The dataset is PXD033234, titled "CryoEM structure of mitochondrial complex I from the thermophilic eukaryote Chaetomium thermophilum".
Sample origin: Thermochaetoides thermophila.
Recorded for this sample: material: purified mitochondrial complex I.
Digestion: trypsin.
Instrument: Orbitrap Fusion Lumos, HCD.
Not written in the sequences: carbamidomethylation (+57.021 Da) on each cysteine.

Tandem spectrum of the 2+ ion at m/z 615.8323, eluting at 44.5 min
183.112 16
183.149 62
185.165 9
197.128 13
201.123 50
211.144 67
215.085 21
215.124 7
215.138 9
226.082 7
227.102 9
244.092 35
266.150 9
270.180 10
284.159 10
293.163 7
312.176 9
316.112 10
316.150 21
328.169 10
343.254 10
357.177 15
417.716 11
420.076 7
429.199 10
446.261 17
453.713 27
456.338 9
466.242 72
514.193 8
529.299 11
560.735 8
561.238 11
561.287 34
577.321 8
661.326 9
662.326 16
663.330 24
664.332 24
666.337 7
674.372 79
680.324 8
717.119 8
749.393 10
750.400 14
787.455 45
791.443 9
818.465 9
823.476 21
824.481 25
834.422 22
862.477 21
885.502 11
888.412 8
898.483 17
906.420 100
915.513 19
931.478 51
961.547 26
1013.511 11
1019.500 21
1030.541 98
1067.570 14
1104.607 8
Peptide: SLDQLLDEAVK
Estimated probability: 0.99
Modified residues: none; Molecular formula: C53H91N13O20; Theoretical neutral mass: 1229.6503 Da; Error: -0.2 ppm; Cleavages seen: 6 of 10; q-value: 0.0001; Protein: guanosine-diphosphatase (CTHT_0066010, G0SGE3); Position in protein: 175-185; Protein's organism: Chaetomium thermophilum; Observed mass: 1229.650 Da; Stretches of unproven order: S1-L2, E8-K11
Marked peaks:
mz,ion
183.112,b2-H2O+
201.123,b2+
316.112,internal DEA
316.150,b3+
357.177,internal LDQ
429.199,internal LDEA
446.261,y4+
561.287,y5+
674.372,y6+
787.455,y7+
898.483,y8-NH3+
915.513,y8+
1013.511,y9-NH3+
1030.541,y9+